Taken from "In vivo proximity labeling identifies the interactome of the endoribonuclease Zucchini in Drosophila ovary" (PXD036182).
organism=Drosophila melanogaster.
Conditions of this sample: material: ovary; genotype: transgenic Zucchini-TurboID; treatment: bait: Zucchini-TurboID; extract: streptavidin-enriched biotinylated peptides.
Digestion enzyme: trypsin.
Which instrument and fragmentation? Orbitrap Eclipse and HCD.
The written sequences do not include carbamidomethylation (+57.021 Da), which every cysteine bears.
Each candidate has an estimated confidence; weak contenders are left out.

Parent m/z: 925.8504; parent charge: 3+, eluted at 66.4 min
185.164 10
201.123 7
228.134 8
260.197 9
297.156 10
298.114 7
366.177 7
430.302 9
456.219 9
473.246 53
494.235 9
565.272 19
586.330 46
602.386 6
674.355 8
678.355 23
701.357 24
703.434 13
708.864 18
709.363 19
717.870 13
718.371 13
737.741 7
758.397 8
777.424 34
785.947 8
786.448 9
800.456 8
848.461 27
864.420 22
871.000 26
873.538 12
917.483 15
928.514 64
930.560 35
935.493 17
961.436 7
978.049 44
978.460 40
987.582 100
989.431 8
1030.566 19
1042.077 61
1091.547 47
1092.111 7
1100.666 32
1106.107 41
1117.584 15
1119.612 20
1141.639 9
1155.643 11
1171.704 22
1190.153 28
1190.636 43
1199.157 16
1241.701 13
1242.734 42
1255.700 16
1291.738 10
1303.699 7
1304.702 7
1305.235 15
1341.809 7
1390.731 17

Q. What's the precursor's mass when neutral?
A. 2774.529 Da; that is (m/z − 1.00728) times 3.

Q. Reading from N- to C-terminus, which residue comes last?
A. Lysine, written K.

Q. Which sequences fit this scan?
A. DLHQALVASIANNSVAAIGGGLTTAAVLK (0.99)

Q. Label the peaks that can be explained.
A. a2 (201.123); int. IGG (228.134); y2 (260.197); b3 (366.177); y4 (430.302); b4 (494.235); b5 (565.272); y6 (602.386); b13(2+) (674.355); b6 (678.355); y7 (703.434); b14-H2O(2+) (708.864); b14-NH3(2+) (709.363); b14(2+) (717.870); b14(2+) iso1 (718.371); b15-H2O(2+) (758.397); b7 (777.424); b8 (848.461); y9 (873.538); b9-H2O (917.483); y10 (930.560); b9 (935.493); y11 (987.582); b10-H2O (1030.566); y12 (1100.666); b11 (1119.612); y13 (1171.704); y14 (1242.734); y15 (1341.809)
Likely interfering peptide: SGSSRVLITTDLLARGIDVQQVSLVINYDLPSNR (4+), giving y4 (473.246); y5 (586.330); y6 (701.357); b8 (800.456); y7 (864.420); y8 (978.460); y9 (1091.547); b11 (1117.584); y11 (1303.699); y12 (1390.731)